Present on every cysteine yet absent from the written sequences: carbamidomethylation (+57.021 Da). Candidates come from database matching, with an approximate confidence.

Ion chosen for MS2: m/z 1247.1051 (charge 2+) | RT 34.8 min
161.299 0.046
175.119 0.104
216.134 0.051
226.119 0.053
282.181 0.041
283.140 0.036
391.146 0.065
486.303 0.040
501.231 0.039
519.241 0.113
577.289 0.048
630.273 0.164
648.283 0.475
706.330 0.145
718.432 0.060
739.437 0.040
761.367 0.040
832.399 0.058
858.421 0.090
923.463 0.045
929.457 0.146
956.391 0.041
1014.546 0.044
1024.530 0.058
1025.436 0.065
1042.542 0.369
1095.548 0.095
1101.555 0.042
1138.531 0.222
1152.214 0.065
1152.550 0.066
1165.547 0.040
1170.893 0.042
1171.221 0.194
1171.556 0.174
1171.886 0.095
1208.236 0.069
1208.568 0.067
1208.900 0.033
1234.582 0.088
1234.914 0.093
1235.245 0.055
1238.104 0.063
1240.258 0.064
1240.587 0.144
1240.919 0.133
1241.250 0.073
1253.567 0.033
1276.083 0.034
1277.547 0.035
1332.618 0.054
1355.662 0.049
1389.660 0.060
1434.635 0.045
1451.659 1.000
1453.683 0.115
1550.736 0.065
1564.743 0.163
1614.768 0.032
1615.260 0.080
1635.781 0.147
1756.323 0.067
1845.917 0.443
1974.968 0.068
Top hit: TSDSKEPIAIPTDLGFDENCKR
Match confidence: 99%
Formula: C105H169N29O39S
Error: +4.1 ppm
Bonds covered: 12 of 21
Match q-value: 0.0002
Ion assignments: 175.119 y1+, 216.134 int SK, 282.181 int PIA, 391.146 b4+, 501.231 b5-H2O+, 519.241 b5+, 577.289 y4+, 630.273 b6-H2O+, 648.283 b6+, 706.330 y5+, 858.421 b8+, 923.463 y16++, 929.457 b9+, 1014.546 a10+, 1024.530 b10-H2O+, 1042.542 b10+, 1095.548 y19++, 1138.531 y9+, 1238.104 parent-H2O++, 1253.567 y10+, 1355.662 b13+, 1434.635 y12-NH3+, 1451.659 y12+, 1564.743 y13+, 1635.781 y14+, 1845.917 y16+, 1974.968 y17+

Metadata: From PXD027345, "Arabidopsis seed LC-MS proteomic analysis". The sample derives from Arabidopsis thaliana. Conditions of this sample: strain: Columbia-0; material: germinating seeds; genotype: wild type; extract: total protein, chloroform/methanol precipitation, tryptic digest. Protease for the digest: trypsin. The fragmentation method was HCD, and the measurements were made on Q Exactive HF.